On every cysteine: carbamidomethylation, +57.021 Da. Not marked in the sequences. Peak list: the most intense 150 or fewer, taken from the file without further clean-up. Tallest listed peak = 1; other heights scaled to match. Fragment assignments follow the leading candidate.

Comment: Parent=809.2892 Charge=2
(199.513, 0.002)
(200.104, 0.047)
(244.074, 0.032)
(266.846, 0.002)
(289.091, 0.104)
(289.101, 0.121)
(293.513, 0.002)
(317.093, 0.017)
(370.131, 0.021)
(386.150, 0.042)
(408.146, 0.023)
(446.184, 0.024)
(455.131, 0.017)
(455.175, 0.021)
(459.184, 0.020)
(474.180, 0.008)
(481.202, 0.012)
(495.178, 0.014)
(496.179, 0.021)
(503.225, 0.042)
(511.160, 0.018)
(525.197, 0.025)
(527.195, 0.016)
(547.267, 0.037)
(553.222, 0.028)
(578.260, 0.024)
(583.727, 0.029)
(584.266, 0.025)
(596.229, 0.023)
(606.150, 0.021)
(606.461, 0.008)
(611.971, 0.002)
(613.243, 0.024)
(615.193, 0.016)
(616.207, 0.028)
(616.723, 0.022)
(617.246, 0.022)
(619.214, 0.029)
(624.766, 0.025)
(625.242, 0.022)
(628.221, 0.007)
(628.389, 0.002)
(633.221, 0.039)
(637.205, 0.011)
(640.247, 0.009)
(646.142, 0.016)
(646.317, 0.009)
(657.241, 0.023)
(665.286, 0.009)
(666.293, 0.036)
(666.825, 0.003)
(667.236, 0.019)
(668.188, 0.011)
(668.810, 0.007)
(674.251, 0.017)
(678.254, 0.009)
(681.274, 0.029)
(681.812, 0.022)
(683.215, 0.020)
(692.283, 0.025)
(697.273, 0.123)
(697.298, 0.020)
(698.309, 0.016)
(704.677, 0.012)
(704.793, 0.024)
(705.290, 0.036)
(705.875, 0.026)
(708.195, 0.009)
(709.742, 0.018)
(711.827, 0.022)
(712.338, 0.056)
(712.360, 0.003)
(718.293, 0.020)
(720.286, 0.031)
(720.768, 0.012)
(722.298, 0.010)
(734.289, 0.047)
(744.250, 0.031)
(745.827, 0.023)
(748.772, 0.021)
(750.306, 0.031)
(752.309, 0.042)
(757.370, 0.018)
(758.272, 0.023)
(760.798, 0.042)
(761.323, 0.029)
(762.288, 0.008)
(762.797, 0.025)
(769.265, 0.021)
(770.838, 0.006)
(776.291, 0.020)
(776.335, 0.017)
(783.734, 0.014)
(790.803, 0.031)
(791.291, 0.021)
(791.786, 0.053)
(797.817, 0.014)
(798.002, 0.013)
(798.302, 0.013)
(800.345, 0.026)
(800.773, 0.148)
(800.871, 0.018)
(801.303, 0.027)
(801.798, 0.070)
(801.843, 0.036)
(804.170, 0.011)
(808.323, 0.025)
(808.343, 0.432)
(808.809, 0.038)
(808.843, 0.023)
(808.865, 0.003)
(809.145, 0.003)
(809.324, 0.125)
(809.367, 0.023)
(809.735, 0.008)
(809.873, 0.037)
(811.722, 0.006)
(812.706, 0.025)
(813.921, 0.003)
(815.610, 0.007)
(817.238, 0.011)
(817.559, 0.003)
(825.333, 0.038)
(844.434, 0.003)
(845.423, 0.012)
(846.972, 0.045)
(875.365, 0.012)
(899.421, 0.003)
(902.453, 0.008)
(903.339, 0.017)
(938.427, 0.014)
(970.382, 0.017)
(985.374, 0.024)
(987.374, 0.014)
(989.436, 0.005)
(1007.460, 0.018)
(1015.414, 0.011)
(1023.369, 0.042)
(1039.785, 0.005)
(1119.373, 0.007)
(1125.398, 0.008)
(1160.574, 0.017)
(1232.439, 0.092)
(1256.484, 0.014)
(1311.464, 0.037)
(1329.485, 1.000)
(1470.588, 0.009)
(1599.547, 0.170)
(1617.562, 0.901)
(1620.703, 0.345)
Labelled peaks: 289.10 -> b2, 386.15 -> b3, 455.18 -> b4-H2O, 495.18 -> y3, 596.23 -> y4, 615.19 -> b5-H2O, 616.72 -> y9++, 633.22 -> b5, 697.27 -> y5, 720.77 -> y11-NH3++, 800.77 -> precursor-NH3++, 825.33 -> y6, 985.37 -> y7, 1232.44 -> y9, 1311.46 -> y10-H2O, 1329.49 -> y10
What it could be:
- CQPSCCQTTCCR (confidence 99%)
Calculated mass: 1616.5622 Da
Mass error: +1.0 ppm
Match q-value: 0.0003
Neutral mass: 1616.564 Da
Order not shown by the fragments: C1-Q2, S4-C5, C10-R12

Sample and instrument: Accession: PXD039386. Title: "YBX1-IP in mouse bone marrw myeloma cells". The analysed material came from Mus musculus. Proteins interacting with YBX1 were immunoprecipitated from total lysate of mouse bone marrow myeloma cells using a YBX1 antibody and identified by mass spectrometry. Enzymatic digestion was performed using trypsin. Note that the data were acquired on Q Exactive HF with CID fragmentation.